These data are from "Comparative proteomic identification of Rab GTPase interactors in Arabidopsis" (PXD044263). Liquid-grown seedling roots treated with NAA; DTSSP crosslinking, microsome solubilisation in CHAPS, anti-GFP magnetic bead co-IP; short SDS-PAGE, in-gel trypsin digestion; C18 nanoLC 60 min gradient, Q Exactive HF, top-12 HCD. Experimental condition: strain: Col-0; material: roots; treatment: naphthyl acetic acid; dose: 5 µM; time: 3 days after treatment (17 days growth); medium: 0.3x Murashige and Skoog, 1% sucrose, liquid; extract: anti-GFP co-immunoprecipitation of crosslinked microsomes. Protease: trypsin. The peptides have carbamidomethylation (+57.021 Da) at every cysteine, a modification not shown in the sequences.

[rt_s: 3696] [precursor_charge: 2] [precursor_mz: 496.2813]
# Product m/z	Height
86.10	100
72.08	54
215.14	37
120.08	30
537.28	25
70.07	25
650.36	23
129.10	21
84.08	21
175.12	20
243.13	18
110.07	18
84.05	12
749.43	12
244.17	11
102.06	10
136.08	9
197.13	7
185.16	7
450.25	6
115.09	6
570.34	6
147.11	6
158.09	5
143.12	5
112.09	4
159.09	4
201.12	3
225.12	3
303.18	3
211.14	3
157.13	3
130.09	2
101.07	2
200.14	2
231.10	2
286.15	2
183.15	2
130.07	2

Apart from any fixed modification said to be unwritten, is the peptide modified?
None.

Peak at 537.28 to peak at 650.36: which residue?
With a residue mass of 113.08, leucine or isoleucine (L/I) matches the gap of 113.08.

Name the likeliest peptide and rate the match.
ELVLSFAGR
Conf.: 99%

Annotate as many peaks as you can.
Imm-L/I (86.10); Imm-V (72.08); a2+ (215.14); Imm-F (120.08); y5+ (537.28); y6+ (650.36); y1+ (175.12); b2+ (243.13); Imm-E-H2O (84.05); y7+ (749.43); a1+ (102.06); y4+ (450.25); y1-NH3+ (158.09); Imm-R-NH3 (112.09); internal-LS (201.12); b2-H2O+ (225.12); y3+ (303.18); y3-NH3+ (286.15)

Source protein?
Polyprenal reductase 1 (PPRD1, Q9CAH5), residues 39 to 47; the same sequence is also encoded elsewhere (other genes: 6).

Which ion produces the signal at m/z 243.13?
m/z 243.13 is assigned as b2+, that is, the first 2 residues (EL), charge 1+.

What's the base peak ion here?
mz=86.10; ion=Imm-L/I; description=the immonium ion of leucine or isoleucine